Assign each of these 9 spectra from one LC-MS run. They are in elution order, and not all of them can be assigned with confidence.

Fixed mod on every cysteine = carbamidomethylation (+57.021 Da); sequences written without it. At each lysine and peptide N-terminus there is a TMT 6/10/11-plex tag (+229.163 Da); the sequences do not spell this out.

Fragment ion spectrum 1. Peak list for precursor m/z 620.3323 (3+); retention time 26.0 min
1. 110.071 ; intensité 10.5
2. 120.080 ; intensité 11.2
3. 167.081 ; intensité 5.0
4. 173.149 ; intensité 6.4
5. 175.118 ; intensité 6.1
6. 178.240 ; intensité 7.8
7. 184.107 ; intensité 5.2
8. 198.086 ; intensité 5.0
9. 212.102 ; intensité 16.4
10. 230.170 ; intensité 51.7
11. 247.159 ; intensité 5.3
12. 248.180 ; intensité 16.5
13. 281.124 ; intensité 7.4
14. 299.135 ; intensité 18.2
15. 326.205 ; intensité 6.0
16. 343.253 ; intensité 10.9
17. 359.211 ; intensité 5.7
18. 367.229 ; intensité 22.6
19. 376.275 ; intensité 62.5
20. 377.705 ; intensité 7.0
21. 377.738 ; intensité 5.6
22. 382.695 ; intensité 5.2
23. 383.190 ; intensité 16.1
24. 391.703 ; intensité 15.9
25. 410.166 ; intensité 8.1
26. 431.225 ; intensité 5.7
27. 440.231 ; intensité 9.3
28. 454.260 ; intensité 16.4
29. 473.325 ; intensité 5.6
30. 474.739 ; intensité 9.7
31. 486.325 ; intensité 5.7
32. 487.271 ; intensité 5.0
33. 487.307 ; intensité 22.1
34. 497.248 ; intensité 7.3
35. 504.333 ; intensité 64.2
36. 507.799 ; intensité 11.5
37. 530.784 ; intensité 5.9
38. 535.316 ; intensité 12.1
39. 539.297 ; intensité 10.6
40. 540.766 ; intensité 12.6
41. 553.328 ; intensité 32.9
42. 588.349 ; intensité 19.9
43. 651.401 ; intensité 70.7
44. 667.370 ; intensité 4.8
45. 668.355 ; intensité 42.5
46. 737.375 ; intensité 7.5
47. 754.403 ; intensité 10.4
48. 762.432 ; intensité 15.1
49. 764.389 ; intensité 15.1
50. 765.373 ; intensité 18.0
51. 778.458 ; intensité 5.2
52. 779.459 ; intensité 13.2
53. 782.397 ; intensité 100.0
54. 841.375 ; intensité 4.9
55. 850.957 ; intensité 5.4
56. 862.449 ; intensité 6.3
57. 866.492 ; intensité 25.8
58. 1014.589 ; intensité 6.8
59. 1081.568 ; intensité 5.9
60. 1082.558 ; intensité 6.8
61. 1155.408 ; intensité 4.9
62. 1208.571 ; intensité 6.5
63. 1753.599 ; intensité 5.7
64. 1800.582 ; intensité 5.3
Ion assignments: H immonium (110.071), F immonium (120.080), NP-28 internal (184.107), NP internal (212.102), cleaved tag (230.170), PNS-18 internal (281.124), PNS internal (299.135), y3^2 (326.205), b1 (367.229), y1 (376.275), b5-18^2 (382.695), b5-17^2 (383.190), b5^2 (391.703), b6-18^2 (431.225), b6^2 (440.231), b2 (454.260), y2-18 (486.325), y2-17 (487.307), b7^2 (497.248), y2 (504.333), y7-17^2 (530.784), b3-18 (535.316), y7^2 (539.297), b8^2 (540.766), b3 (553.328), y3 (651.401), b4 (668.355), a5 (754.403), y4-17 (762.432), b5-18 (764.389), b5-17 (765.373), y4 (779.459), b5 (782.397), y5 (866.492)
What it could be:
  HSVN(+0.98)NPNSQFQK: more likely than not
  HSVNN(+0.98)PNSQFQK: less likely

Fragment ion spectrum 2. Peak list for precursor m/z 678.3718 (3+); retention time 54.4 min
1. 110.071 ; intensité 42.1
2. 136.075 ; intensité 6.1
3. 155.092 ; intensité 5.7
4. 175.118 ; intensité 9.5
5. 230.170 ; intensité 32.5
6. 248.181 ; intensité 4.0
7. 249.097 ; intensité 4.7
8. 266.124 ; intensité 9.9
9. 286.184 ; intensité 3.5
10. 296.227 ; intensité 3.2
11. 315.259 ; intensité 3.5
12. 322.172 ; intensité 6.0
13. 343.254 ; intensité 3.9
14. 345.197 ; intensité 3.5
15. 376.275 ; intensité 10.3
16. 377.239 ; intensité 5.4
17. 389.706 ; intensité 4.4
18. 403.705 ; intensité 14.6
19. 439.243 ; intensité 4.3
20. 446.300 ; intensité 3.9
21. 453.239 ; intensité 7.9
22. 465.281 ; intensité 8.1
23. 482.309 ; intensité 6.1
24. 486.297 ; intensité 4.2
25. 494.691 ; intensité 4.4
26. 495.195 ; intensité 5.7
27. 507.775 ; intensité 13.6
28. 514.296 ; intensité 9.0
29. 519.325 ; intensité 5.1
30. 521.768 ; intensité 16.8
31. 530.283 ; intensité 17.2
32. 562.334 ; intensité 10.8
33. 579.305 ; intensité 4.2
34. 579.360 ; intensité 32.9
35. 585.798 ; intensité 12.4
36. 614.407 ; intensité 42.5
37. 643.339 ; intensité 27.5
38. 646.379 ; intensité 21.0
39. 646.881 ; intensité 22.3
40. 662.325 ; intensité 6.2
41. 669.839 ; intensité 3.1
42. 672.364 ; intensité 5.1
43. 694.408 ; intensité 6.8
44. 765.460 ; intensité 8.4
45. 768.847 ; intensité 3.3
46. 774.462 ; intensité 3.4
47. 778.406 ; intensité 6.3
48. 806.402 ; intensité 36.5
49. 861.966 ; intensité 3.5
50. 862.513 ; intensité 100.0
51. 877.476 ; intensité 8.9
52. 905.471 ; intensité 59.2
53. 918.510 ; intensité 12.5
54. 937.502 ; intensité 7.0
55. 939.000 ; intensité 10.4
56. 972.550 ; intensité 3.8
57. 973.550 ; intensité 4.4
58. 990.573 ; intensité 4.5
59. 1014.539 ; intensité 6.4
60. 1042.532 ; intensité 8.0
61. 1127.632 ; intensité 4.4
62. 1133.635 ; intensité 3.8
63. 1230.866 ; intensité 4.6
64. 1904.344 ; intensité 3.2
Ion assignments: H immonium (110.071), Y immonium (136.075), y1 (175.118), cleaved tag (230.170), HQ internal (266.124), b3^2 (322.172), b1 (377.239), b4^2 (403.705), b5^2 (453.239), y4-17 (465.281), y4 (482.309), a2 (486.297), b2 (514.296), b6^2 (521.768), y5-17 (562.334), y5 (579.360), b7^2 (585.798), b3 (643.339), parent-17^3 (672.364), y7 (765.460), a4 (778.406), b4 (806.402), y8 (862.513), a5 (877.476), b5 (905.471), y9-17 (973.550), y9 (990.573), a6 (1014.539), b6 (1042.532), y10 (1127.632)
What it could be:
  FHEYVHQPSVPPPLR selected as M+1: almost certain
Mods: only the fixed ones | Formula: C93[13C]4H143N24[15N]O23 | Intensity explained: 66% | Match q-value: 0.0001 | Stretches of unproven order: S9-V10, P12-L14

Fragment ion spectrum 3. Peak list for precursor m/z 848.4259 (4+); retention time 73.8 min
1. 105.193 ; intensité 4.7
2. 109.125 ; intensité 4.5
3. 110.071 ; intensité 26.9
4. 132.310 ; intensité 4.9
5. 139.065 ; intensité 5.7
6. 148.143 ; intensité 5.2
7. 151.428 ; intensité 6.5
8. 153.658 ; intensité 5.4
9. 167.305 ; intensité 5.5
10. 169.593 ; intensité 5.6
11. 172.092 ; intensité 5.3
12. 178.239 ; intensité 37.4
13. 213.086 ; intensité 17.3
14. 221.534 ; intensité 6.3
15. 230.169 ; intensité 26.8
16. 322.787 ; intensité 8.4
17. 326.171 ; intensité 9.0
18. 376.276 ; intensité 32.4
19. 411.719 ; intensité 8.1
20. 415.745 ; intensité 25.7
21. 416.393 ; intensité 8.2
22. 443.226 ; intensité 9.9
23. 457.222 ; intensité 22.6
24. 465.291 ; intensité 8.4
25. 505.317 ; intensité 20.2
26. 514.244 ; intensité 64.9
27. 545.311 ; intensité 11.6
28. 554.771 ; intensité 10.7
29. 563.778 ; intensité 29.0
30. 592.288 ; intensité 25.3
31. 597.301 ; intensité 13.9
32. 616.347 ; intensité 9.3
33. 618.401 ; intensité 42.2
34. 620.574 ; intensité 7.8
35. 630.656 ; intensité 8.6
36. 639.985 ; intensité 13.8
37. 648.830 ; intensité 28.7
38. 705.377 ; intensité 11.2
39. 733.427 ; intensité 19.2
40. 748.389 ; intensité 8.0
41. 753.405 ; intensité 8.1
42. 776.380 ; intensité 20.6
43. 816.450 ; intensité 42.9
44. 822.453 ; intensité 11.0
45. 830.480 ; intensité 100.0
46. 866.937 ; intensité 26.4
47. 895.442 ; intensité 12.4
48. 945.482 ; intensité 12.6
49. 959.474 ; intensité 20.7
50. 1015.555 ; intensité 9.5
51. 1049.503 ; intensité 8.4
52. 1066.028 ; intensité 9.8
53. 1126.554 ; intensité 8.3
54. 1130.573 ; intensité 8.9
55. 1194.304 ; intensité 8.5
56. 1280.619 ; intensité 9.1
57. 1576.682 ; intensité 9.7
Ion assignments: H immonium (110.071), PD internal (213.086), cleaved tag (230.169), PDL internal (326.171), y1 (376.276), y5^2 (415.745), b6^2 (457.222), y2 (505.317), b7^2 (514.244), b3 (545.311), b8-18^2 (554.771), b8^2 (563.778), b9^2 (592.288), b15^3 (597.301), b4 (616.347), y3 (618.401), b16^3 (639.985), b10^2 (648.830), b11^2 (705.377), y4 (733.427), a5 (748.389), b5 (776.380), y5 (830.480), b14^2 (866.937), b15^2 (895.442), b16^2 (959.474), y7 (1015.555), b18^2 (1066.028), b8 (1126.554)
What it could be:
  SVEACHNVGLLAHDGQVNEDGQPDLEK selected as M+1: almost certain
Mods: only the fixed ones | Formula: C137[13C]8H231N39[15N]2O50S | Intensity explained: 71% | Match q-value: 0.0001 | Stretches of unproven order: S1-E3, A12-D14, V17-N18, E19-D20, G21-Q22

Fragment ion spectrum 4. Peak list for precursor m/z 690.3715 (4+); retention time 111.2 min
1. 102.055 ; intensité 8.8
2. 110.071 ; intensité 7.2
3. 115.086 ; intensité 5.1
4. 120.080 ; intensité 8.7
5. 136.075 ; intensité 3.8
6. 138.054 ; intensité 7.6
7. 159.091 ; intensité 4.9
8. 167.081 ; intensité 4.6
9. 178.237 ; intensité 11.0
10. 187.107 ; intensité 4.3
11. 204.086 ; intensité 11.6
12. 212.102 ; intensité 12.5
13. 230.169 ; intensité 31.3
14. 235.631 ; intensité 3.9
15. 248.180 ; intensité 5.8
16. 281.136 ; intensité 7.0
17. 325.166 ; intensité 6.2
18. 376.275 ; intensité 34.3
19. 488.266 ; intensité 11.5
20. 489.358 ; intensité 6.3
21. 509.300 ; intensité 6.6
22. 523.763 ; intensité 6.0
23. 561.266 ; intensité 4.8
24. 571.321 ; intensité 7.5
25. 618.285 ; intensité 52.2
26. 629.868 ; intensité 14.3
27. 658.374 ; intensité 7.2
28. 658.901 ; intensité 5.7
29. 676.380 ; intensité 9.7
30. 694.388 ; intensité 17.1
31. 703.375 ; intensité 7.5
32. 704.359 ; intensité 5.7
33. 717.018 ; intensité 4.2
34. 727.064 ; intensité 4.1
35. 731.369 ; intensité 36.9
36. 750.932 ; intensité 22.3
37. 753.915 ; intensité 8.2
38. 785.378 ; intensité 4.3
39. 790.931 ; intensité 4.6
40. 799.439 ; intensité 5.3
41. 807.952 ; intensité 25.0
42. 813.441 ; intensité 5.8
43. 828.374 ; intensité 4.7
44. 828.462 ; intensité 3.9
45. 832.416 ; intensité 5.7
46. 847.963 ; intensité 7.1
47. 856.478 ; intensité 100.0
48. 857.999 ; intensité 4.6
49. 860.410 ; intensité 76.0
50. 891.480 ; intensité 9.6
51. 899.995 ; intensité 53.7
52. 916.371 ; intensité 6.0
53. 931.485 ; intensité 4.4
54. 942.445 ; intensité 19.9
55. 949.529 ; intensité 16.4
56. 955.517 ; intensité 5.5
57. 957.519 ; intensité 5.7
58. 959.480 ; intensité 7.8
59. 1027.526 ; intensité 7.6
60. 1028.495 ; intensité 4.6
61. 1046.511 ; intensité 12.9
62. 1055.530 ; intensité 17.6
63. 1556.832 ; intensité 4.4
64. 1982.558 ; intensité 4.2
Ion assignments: E immonium (102.055), VS internal (187.107), PN internal (212.102), cleaved tag (230.169), y1 (376.275), y2 (489.358), y6^2 (509.300), b3 (561.266), y12^3 (571.321), b4 (618.285), y8^2 (629.868), y9^2 (694.388), a5 (703.375), b5 (731.369), y10^2 (750.932), y11-17^2 (799.439), y11^2 (807.952), a6 (832.416), y12-17^2 (847.963), y12^2 (856.478), b6 (860.410), y13-17^2 (891.480), y13^2 (899.995), a7 (931.485), b7-17 (942.445), y14^2 (949.529), b7 (959.480), b8-18 (1028.495), b8 (1046.511)
What it could be:
  NCGGLEVSPNLEQLREENLK selected as M+1: almost certain
Mods: only the fixed ones | Formula: C111[13C]8H199N31[15N]2O39S | Intensity explained: 73% | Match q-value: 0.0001 | Stretches of unproven order: N1-G3, Q13-L14, R15-N18

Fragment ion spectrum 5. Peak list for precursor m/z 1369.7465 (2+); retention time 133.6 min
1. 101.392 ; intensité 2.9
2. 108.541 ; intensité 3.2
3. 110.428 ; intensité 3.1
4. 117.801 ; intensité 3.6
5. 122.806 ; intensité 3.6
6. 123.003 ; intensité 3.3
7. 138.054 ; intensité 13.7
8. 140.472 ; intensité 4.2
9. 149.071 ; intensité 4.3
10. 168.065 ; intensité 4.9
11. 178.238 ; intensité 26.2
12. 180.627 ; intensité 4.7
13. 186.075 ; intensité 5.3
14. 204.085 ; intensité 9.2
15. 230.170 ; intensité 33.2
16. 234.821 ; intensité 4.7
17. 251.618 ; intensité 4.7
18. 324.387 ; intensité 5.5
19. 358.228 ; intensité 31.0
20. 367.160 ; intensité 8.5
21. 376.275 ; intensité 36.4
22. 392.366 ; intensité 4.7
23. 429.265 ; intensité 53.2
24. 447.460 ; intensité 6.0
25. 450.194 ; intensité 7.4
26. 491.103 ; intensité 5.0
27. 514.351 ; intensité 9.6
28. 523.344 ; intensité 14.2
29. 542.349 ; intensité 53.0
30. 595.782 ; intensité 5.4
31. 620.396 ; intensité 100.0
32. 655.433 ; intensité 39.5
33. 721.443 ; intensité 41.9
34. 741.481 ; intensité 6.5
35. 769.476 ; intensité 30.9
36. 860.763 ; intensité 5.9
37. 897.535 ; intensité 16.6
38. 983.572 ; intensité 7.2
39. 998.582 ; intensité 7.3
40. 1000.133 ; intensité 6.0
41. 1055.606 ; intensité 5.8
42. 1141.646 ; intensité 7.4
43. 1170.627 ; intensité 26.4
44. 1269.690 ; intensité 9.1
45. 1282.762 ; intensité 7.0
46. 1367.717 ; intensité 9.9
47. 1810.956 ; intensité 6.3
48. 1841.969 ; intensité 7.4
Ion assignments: cleaved tag (230.170), b1 (358.228), y1 (376.275), b2 (429.265), a3 (514.351), y2 (523.344), b3 (542.349), y3 (620.396), b4 (655.433), y4 (721.443), a5 (741.481), b5 (769.476), b6 (897.535), y6 (983.572), b7 (998.582), b8 (1055.606), y8 (1141.646), b9 (1170.627), b10 (1269.690)
What it could be:
  QALLNQTGDVTPEGTYVTPFK selected as M+1: almost certain
Mods: only the fixed ones | Formula: C118[13C]8H199N27[15N]2O38 | Intensity explained: 74% | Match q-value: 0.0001 | Stretches of unproven order: T11-E13, G14-T15, Y16-V17

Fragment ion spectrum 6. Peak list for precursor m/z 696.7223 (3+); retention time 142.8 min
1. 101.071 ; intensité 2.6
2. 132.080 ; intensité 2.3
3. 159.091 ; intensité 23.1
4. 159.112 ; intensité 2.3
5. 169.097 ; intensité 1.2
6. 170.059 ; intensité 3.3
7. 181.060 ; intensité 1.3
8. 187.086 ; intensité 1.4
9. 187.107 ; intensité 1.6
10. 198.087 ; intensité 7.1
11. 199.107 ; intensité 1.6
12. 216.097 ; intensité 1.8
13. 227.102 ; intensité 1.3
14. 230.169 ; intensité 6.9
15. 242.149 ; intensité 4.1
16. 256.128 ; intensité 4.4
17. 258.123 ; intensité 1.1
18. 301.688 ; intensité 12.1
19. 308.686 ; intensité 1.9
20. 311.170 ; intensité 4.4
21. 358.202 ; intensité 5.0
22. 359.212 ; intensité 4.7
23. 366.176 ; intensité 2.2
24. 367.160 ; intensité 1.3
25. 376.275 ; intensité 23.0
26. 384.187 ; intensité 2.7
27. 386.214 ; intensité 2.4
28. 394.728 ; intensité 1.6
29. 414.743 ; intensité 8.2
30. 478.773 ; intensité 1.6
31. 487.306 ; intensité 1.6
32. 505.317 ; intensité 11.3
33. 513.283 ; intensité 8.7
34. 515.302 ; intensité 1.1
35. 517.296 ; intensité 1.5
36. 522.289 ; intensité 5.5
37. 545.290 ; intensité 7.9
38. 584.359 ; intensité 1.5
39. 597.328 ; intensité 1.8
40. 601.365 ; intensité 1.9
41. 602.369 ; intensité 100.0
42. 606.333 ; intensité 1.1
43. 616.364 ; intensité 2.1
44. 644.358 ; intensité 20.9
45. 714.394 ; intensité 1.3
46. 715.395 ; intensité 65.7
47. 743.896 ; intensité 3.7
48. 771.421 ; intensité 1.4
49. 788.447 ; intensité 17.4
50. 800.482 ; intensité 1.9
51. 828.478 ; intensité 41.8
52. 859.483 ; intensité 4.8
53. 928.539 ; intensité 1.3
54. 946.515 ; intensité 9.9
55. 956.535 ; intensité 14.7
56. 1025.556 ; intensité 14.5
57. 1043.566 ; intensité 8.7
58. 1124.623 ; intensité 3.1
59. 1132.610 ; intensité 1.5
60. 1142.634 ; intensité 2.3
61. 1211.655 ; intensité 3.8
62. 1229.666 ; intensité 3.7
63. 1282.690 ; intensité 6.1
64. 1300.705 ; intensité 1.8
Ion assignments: Q immonium (101.071), W immonium (159.091), SV-28 internal (159.112), SV-18 internal (169.097), SV internal (187.107), QS-18 internal (198.087), PE-28 internal (199.107), QS internal (216.097), PE internal (227.102), cleaved tag (230.169), IQ internal (242.149), AW internal (258.123), y3^2 (301.688), b1 (359.212), y1 (376.275), y4-17^2 (386.214), y4^2 (394.728), y2-18 (487.306), y2 (505.317), a2 (517.296), b2 (545.290), y3-18 (584.359), y3 (602.369), a3 (616.364), b3 (644.358), y11-17^2 (714.394), b4 (715.395), y4-17 (771.421), y4 (788.447), a5 (800.482), b5 (828.478), y5 (859.483), a6 (928.539), y6 (946.515), b6 (956.535), b7-18 (1025.556), b7 (1043.566), b8-18 (1124.623), y8 (1132.610), b8 (1142.634), b9-18 (1211.655), b9 (1229.666), b10-18 (1282.690), b10 (1300.705)
What it could be:
  EWVAIQSVSAWPEK: almost certain
Mods: only the fixed ones | Formula: C92[13C]8H152N20[15N]2O26 | Intensity explained: 88% | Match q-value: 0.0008 | Stretches of unproven order: none

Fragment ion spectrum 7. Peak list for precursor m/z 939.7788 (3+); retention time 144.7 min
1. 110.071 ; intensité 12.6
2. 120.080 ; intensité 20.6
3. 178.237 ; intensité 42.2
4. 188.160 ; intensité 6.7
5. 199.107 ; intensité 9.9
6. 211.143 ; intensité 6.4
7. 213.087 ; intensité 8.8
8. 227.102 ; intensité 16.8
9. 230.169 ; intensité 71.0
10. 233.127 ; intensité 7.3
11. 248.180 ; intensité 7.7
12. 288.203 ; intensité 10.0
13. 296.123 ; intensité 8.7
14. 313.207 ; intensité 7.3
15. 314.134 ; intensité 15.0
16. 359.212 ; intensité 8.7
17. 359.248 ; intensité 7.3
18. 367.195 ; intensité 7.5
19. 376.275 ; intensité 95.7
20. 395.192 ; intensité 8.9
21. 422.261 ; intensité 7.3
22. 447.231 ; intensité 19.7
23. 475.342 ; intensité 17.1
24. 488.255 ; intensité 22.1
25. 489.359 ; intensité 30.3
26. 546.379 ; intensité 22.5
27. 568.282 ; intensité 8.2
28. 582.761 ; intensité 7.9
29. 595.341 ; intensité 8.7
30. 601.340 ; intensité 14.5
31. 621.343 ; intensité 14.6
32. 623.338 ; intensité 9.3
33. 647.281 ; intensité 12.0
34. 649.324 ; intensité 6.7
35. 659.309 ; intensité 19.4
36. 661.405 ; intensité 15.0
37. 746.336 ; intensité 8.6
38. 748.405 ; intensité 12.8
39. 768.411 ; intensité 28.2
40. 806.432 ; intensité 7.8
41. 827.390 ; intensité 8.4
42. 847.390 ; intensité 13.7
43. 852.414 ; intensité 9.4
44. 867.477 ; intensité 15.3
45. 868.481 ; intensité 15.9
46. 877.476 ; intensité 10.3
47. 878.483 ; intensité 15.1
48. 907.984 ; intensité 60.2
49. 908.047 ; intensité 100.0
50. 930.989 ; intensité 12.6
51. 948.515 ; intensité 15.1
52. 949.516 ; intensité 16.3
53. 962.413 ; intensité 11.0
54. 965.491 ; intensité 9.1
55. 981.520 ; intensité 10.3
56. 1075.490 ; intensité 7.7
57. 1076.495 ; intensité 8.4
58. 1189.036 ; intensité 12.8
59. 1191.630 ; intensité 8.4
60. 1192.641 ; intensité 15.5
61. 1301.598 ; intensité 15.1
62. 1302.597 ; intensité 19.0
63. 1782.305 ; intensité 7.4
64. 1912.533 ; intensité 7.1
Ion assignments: F immonium (120.080), cleaved tag (230.169), y4 (447.231), b3 (621.343), y6 (659.309), y7 (746.336), b4 (768.411), y8 (847.390), b5 (867.477), b5 iso1 (868.481), y9 (962.413), b6 (981.520), y10 (1075.490), y10 iso1 (1076.495), y12 (1301.598), y12 iso1 (1302.597)
What it could be:
  VYEFVNSGAGDFPELDTSPDANSR selected as M+1: highly likely
Mods: only the fixed ones | Formula: C120[13C]4H183N30[15N]O44 | Intensity explained: 27% | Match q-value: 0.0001 | Stretches of unproven order: V1-E3, S7-F12, P13-E14, P19-D20, A21-R24

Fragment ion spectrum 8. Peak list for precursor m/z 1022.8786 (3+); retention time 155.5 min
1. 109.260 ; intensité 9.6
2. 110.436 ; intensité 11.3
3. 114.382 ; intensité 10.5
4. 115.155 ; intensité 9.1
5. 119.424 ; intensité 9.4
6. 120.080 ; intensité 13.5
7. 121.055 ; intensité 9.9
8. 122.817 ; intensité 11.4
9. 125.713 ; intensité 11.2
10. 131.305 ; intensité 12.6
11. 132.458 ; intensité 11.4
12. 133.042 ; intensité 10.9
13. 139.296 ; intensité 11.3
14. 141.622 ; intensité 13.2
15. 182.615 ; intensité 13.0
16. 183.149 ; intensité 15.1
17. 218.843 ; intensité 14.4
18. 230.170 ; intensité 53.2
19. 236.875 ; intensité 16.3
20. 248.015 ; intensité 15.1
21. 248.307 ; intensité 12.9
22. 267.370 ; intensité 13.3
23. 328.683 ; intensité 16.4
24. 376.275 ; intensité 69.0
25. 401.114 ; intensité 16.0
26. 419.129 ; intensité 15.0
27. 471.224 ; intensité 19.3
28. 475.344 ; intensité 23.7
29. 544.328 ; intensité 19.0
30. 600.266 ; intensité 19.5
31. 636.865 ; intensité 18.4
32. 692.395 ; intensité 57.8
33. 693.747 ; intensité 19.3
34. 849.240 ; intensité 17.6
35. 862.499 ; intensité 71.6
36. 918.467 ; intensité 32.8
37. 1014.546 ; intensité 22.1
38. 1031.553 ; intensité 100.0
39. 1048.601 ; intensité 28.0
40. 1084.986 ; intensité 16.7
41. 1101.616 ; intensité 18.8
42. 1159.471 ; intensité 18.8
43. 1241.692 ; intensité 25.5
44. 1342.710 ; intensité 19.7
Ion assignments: C(cam) immonium (133.042), cleaved tag (230.170), y1 (376.275), PLME internal (471.224), y2 (475.344), b3 (544.328), PLMEE internal (600.266), y4 (692.395), y6 (862.499), b7 (918.467), b8 (1031.553), y8 (1048.601), b10 (1241.692)
What it could be:
  SVQESGTLPLMEECILSVGIGCVK selected as M+2: highly likely
Mods: only the fixed ones | Formula: C126[13C]8H228N30[15N]2O42S3 | Intensity explained: 54% | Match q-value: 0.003 | Stretches of unproven order: S1-Q3, E4-T7, P9-L10, M11-L16, S17-V18, G19-I20, G21-C22

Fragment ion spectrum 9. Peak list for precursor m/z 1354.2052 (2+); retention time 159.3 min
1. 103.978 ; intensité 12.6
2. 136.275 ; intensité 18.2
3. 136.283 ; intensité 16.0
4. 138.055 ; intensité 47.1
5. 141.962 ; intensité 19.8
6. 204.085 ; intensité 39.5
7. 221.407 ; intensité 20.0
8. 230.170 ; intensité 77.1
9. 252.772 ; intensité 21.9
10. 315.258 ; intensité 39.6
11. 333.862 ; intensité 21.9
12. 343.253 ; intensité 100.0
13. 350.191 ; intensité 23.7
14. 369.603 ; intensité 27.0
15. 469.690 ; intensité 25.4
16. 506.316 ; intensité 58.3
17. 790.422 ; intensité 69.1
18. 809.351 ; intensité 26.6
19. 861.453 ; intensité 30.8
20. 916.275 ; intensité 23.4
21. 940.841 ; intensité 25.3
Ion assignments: cleaved tag (230.170), a1 (315.258), b1 (343.253), b2 (506.316), y7 (790.422), b5 (861.453)
What it could be:
  IYPEEMIQTGISPIDVMNSIAR selected as M+1: about even

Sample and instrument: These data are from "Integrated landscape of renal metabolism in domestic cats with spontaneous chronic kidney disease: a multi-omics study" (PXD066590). The sample originates from Felis catus. The study profiles metabolic reprogramming in the kidneys of domestic cats with spontaneous chronic kidney disease, comparing healthy controls, early-stage (IRIS 1/2) and late-stage (IRIS 3/4) CKD. Renal cortex and medulla proteomes were measured with TMT 6-plex multiplexing, with pooled reference channels in every set, alongside serum metabolomics and tissue RNA-seq. Sample details: material: kidney cortex. The protease used was trypsin. The peptides were measured on Orbitrap Fusion Lumos.